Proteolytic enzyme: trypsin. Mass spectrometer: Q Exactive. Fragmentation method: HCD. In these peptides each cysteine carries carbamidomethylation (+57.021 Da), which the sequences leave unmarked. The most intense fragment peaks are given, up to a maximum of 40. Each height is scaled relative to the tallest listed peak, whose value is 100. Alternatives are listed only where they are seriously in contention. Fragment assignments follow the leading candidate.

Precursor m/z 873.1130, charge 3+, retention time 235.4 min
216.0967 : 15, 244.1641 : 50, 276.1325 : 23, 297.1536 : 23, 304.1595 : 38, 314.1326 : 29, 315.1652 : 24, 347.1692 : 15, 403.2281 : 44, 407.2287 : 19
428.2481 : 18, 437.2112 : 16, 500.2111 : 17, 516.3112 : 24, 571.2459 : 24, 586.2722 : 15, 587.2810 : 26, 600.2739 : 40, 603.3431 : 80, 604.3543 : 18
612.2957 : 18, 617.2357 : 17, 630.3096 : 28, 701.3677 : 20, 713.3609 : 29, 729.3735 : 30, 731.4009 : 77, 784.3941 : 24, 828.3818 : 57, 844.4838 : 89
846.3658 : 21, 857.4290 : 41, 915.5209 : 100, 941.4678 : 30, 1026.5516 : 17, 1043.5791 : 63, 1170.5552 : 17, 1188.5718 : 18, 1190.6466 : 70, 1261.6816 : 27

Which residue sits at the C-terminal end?
R = arginine.

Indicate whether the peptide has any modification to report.
Nope.

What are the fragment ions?
m/z 304.1595: y2 +ER
m/z 403.2281: y3 +V
m/z 516.3112: y4 +L
m/z 603.3431: y5 +S
m/z 731.4009: y6 +Q
m/z 844.4838: y7 +L
m/z 915.5209: y8 +A
m/z 1043.5791: y9 +Q
m/z 1190.6466: y10 +F
m/z 1261.6816: y11 +A
m/z 315.1652: b3 +VSQ
m/z 428.2481: b4 +L
m/z 630.3096: b6 +SD
m/z 729.3735: b7 +V
m/z 857.4290: b8 +Q
m/z 1170.5552: b11 +PTD
m/z 1026.5516: y9-17
m/z 297.1536: b3-18
m/z 612.2957: b6-18
m/z 216.0967: internal-SQ
m/z 276.1325: internal-FQ
m/z 314.1326: internal-PTD
m/z 347.1692: internal-AFQ
m/z 500.2111: internal-PTDW
m/z 571.2459: internal-PTDWA

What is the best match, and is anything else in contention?
* VSQLSDVQPTDWAFQALQSLVER [99%]